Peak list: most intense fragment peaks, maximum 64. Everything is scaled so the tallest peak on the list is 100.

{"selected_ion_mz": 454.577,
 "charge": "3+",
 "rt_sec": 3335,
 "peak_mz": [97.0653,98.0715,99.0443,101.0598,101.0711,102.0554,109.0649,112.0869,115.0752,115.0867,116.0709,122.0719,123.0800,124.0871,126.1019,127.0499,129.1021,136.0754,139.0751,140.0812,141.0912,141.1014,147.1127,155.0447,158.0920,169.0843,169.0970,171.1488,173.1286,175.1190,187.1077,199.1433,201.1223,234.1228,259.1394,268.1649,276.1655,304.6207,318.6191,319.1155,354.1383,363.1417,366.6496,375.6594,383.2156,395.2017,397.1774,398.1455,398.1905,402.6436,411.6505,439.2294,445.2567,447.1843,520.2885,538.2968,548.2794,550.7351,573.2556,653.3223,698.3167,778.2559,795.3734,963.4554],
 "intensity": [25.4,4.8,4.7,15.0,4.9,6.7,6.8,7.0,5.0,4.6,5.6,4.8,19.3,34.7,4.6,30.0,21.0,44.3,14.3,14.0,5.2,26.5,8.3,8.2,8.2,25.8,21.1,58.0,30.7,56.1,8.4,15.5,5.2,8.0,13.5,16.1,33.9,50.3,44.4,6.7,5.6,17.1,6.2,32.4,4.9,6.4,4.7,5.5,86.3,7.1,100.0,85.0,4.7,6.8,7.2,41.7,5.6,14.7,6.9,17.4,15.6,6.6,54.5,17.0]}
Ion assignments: 175.1190 y1 +R, 383.2156 y3 +AH, 698.3167 y6 +GEE, 795.3734 y7 +P, 398.1905 y7^2, 963.4554 y9 +PA, 199.1433 b2 +VV, 158.0920 y1-NH3, 268.1649 b3-H2O, 171.1488 a2, 102.0554 immonium E, 112.0869 immonium R-NH3
Best match: VVSIPAPGEEAHR [99%]
Modifications: none
Elemental formula: C59H96N18O19
Intensity explained: 27%
Backbone bonds with an ion: 6 of 12
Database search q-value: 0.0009
Source protein: Uncharacterized protein (CHLRE_03g185300v5, A8IRI7)
Location: 91-103

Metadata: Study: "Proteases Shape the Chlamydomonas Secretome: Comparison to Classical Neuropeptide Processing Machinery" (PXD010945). Sample: Chlamydomonas reinhardtii. The proteins had been digested by trypsin. Note that the instrument was Orbitrap Fusion.